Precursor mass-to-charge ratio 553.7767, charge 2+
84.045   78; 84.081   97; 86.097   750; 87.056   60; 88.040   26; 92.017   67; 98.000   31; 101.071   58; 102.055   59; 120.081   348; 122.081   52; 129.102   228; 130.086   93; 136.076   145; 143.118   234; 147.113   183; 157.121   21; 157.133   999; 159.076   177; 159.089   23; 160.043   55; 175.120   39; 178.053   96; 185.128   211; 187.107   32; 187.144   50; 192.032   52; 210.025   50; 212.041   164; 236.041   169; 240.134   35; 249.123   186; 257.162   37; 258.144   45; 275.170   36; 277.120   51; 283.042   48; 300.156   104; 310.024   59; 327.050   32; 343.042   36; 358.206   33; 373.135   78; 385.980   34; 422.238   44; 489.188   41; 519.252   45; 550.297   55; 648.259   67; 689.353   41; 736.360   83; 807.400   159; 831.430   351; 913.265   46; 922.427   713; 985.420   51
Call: AIDAE(+57.02)QFQK (90%)
PTMs: carbamidomethylation on E5
Formula: C48H75N13O17
Calculated mass: 1105.5404 Da
Precursor error: -1.4 ppm
Bonds covered: 7 of 8
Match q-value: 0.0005
Peak annotations: 84.05 = imm Q-NH3 | 84.08 = imm K-NH3 | 86.10 = imm L/I | 88.04 = imm D | 101.07 = imm Q | 120.08 = imm F | 129.10 = y1-H2O+ | 130.09 = y1-NH3+ | 147.11 = y1+ | 157.13 = a2+ | 185.13 = b2+ | 257.16 = y2-H2O+ | 258.14 = y2-NH3+ | 275.17 = y2+ | 300.16 = b3+ | 373.14 = internal DAE(+57.02) | 422.24 = y3+ | 550.30 = y4+ | 736.36 = y5+ | 807.40 = y6+ | 922.43 = y7+

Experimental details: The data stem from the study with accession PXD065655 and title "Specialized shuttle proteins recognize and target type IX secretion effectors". The sample was obtained from Flavobacterium johnsoniae. The sample: strain: CJ1827 (streptomycin-resistant derivative of ATCC 17061); material: cell lysate; medium: Casitone Yeast Extract (CYE); extract: anti-GFP co-immunoprecipitation after DSSO cross-linking. Protein cleavage by trypsin. The experiment used Q Exactive Plus as its mass spectrometer. Note that fragments of known charge are reported as if singly charged.